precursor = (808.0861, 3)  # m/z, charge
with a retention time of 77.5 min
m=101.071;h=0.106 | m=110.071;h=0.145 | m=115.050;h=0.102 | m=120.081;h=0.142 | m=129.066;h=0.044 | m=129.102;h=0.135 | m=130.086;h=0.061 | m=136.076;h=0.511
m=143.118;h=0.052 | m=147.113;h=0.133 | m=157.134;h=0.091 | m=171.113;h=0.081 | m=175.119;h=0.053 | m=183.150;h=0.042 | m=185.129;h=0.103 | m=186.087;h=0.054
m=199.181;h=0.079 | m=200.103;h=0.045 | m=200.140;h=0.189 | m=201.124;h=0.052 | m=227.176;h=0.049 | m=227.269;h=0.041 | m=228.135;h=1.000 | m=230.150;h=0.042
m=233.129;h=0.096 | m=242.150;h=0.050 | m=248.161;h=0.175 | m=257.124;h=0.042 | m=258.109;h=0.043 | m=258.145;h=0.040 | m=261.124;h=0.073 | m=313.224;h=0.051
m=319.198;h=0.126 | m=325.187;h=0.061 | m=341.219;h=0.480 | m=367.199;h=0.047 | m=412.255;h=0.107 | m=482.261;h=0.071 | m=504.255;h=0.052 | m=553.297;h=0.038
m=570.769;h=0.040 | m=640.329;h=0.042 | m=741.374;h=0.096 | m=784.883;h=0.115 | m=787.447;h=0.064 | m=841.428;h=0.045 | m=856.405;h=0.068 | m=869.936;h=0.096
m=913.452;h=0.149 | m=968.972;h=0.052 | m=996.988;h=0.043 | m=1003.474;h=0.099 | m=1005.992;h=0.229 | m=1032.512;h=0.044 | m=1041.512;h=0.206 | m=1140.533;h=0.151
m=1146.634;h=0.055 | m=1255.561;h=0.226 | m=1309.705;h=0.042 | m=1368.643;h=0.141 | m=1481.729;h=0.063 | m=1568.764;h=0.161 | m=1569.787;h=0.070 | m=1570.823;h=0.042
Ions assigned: y1 +K 147.11, y2 +T 248.16, y3 +A 319.20, y4 +Y 482.26, y5 +A 553.30, y6 +S 640.33, y7 +T 741.37, y8 +D 856.41, y9 +F 1003.47, y10 +H 1140.53, y10^2 570.77, y11 +D 1255.56, y12 +I 1368.64, y13 +L 1481.73, y14 +S 1568.76, y14^2 784.88, y16^2 +GI 869.94, y17^2 +S 913.45, y19^2 +GQ 1005.99, y20^2 +A 1041.51, b1 +[Carbamyl]-A 115.05, b2 +L 228.14, b3 +L 341.22, b4 +A 412.26, b16^2 841.43, y1-H2O 129.10, y1-NH3 130.09, y2-H2O 230.15, y18-NH3^2 968.97, y19-H2O^2 996.99, y20-H2O^2 1032.51, a2 200.14, a3 313.22, AG internal 129.07, GI-CO internal 143.12, LA-CO internal 157.13, GI internal 171.11, LA internal 185.13, GQ internal 186.09, LL-CO internal 199.18, IS internal 201.12, LL internal 227.18, LAG internal 242.15, AGQ internal 257.12, SGI internal 258.15, imm(Q) 101.07, imm(H) 110.07, imm(F) 120.08, imm(Y) 136.08
Interpretation: [Carbamyl]-ALLAGQSGISLIDHFDTSAYATK [0.90]
Modifications: carbamylation on the N-terminus
Monoisotopic mass: 2421.2176 Da
Mass error: +7.8 ppm
Bonds covered: 20 of 22

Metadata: Proteolytic enzyme: trypsin. Peptides were fragmented with HCD.